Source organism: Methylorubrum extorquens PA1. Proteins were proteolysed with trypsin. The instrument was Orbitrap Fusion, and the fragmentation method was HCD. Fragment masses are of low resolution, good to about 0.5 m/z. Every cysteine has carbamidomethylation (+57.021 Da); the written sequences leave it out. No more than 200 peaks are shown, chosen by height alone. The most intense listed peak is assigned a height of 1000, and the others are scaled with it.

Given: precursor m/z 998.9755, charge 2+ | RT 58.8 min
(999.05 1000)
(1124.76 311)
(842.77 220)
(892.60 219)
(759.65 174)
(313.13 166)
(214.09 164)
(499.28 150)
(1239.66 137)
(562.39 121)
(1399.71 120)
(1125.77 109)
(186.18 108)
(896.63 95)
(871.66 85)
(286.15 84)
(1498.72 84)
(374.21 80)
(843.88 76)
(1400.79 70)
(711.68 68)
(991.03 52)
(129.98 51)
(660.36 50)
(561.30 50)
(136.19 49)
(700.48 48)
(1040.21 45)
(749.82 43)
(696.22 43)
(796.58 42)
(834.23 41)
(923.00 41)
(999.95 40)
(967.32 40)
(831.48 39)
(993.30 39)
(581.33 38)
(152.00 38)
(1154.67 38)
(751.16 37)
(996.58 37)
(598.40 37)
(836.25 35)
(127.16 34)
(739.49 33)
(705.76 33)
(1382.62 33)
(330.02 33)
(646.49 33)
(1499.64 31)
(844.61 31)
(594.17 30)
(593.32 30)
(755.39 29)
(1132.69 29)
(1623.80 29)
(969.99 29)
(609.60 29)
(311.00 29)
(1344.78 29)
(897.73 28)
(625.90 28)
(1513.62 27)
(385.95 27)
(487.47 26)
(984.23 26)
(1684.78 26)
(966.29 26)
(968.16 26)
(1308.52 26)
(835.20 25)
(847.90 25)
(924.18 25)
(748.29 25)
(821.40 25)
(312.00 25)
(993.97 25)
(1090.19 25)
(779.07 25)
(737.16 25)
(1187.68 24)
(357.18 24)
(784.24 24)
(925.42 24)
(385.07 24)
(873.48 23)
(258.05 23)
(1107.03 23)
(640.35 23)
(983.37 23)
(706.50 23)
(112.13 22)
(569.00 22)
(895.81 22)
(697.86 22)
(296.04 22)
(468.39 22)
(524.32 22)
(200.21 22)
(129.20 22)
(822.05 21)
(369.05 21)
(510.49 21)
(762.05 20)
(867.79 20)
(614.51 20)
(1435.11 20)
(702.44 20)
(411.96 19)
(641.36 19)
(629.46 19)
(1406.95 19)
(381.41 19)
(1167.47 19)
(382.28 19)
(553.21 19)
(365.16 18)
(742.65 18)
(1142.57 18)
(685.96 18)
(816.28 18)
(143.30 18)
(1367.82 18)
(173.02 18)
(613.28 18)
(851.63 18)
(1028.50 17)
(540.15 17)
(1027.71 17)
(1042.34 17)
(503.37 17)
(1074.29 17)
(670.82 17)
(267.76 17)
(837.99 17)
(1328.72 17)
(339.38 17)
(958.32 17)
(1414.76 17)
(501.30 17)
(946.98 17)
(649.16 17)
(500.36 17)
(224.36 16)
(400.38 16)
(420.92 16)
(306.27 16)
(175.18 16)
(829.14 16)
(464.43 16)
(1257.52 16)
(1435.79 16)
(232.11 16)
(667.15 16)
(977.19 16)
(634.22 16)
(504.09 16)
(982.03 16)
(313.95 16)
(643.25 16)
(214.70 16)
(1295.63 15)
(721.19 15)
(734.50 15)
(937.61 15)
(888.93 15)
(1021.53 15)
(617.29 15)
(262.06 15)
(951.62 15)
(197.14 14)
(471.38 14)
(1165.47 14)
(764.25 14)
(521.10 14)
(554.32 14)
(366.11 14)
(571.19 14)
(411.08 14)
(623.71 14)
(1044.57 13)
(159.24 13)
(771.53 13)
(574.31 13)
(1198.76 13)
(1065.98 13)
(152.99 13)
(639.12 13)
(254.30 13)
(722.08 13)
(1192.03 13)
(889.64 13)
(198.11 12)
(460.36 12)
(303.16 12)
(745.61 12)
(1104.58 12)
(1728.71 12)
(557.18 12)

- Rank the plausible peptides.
  NVVWVCDPMHGNTIAAGR
How sure: 0.99
Close rivals: none

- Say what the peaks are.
  y11	1124.76
y15²⁺	842.77
y16²⁺	892.60
y8	759.65
b3	313.13
b2	214.09
b4	499.28
y12	1239.66
y13	1399.71
y11 13C	1125.77
a2	186.18
y9	896.63
y3-NH3	286.15
y14	1498.72
y4	374.21
y13 13C	1400.79
y13²⁺	700.48
y14²⁺	749.82
b5-NH3	581.33
b5	598.40
y13-NH3	1382.62
y14 13C	1499.64
b14	1623.80
y9 13C	897.73
y5	487.47
y15	1684.78
b7	873.48
y7	702.44
y10	1027.71
b4 13C	500.36
y1	175.18
y2	232.11
b11	1295.63
b2-NH3	197.14
a4	471.38
imm(W)	159.24
y3	303.16

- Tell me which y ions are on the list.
  y1, y2, y3, y4, y5, y7, y8, y9, y10, y11, y12, y13, y14, y15 and y16.

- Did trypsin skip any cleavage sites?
  Missed sites: 0.

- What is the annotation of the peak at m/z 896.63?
  Identity of m/z 896.63: y9 - the last 9 residues (HGNTIAAGR), charge 1+.

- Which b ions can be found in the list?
  b2, b3, b4, b5, b7, b11 and b14.